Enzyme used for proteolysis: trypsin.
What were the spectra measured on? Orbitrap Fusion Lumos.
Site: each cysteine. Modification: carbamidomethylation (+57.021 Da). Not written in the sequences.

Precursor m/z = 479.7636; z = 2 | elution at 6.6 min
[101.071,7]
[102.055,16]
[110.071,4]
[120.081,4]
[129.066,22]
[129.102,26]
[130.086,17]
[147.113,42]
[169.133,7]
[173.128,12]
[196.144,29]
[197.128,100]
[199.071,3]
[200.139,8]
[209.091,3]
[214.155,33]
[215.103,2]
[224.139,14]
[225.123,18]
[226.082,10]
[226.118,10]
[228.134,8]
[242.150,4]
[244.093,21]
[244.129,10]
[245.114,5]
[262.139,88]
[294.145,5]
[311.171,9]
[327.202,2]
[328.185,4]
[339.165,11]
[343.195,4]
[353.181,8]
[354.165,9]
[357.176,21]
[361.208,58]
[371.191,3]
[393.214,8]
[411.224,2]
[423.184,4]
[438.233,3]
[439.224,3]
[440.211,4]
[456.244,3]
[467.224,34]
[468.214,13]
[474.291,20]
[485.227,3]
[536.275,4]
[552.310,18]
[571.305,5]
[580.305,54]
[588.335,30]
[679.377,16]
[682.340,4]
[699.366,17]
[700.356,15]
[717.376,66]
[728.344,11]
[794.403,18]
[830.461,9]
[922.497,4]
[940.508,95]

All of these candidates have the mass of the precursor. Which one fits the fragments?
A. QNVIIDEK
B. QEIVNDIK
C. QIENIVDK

Answer: C (QIENIVDK). b and y ion matches: 2 for A, 4 for B and 9 for C.

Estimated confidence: 99%
Fragment assignments: 101.071 is a1 | 102.055 is imm E | 129.102 is y1-H2O | 130.086 is y1-NH3 | 147.113 is y1 | 200.139 is int. NI-CO | 214.155 is a2 | 215.103 is int. VD | 224.139 is b2-H2O | 225.123 is b2-NH3 | 226.082 is int. EN-H2O | 228.134 is int. NI | 242.150 is b2 | 244.093 is int. EN | 244.129 is y2-H2O | 245.114 is y2-NH3 | 262.139 is y2 | 327.202 is int. NIV | 328.185 is int. IVD | 339.165 is int. IEN-H2O | 343.195 is a3 | 353.181 is b3-H2O | 354.165 is b3-NH3 | 357.176 is int. IEN | 361.208 is y3 | 371.191 is b3 | 456.244 is int. ENIV | 467.224 is b4-H2O | 474.291 is y4 | 571.305 is y5-NH3 | 580.305 is b5-H2O | 588.335 is y5 | 679.377 is b6-H2O | 699.366 is y6-H2O | 700.356 is y6-NH3 | 717.376 is y6 | 794.403 is b7-H2O | 830.461 is y7